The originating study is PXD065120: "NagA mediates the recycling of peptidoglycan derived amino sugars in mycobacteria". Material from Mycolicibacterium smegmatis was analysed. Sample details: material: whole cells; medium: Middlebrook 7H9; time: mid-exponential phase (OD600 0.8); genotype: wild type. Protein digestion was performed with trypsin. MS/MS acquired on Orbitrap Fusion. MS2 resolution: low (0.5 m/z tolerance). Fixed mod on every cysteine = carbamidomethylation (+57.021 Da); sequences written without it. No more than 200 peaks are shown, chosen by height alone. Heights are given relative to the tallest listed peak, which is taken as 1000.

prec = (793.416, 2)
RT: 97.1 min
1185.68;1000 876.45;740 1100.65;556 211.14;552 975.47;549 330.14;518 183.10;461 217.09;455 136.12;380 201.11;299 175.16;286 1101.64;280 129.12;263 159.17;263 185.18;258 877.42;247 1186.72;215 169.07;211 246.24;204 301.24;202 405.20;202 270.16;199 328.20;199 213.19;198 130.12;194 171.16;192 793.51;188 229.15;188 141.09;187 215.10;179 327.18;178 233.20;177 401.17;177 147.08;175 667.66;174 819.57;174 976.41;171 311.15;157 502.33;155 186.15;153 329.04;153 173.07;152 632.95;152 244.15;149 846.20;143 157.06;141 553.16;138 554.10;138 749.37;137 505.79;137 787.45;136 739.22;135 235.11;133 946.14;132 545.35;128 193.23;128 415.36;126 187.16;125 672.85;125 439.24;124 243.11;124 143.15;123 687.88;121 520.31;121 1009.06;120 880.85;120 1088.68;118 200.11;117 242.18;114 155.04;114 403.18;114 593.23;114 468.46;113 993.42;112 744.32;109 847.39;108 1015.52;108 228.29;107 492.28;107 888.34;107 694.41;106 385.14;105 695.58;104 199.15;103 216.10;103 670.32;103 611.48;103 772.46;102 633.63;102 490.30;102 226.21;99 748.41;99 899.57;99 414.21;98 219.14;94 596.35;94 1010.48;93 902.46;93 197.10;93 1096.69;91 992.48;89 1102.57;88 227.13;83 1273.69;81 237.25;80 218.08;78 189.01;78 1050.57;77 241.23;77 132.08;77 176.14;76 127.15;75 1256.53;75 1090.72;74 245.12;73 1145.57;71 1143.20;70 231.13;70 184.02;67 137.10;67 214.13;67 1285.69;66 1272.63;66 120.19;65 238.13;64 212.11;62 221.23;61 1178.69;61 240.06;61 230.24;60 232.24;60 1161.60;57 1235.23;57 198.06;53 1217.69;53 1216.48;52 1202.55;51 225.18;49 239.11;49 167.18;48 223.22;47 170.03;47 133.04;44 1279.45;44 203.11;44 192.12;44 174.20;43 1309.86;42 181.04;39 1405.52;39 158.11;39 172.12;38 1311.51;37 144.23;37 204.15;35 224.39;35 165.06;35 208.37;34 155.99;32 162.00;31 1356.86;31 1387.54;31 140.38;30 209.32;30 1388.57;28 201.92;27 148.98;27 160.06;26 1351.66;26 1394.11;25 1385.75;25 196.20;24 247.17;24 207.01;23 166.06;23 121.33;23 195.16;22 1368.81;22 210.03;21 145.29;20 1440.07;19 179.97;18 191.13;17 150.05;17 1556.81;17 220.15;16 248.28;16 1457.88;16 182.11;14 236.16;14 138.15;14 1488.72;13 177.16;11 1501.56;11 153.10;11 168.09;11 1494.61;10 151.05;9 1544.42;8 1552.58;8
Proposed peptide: TDLAPLVGADLDVMR
Assignment confidence: confident
Other contenders: none close
PTMs: none; Molecular formula: C68H116N18O23S; Bond coverage: 10 of 14; Protein: Urease accessory protein UreG (ureG, I7GA30); Observed mass: 1584.817 Da; Order not shown by the fragments: T1-D2, G8-A9, D10-L11, V13-M14
Annotation:
mz,ion
175.16,y(1) +R
405.20,y(3) +VM
520.31,y(4) +D
748.41,y(6) +DL
876.45,y(8) +GA
975.47,y(9) +V
1088.68,y(10) +L
1185.68,y(11) +P
217.09,b(2) +TD
330.14,b(3) +L
401.17,b(4) +A
611.48,b(6) +PL
1351.66,y(13)-H2O
199.15,b(2)-H2O
749.37,b(8)-H2O
189.01,a(2)
877.42,y(8) isotope
976.41,y(9) isotope
1186.72,y(11) isotope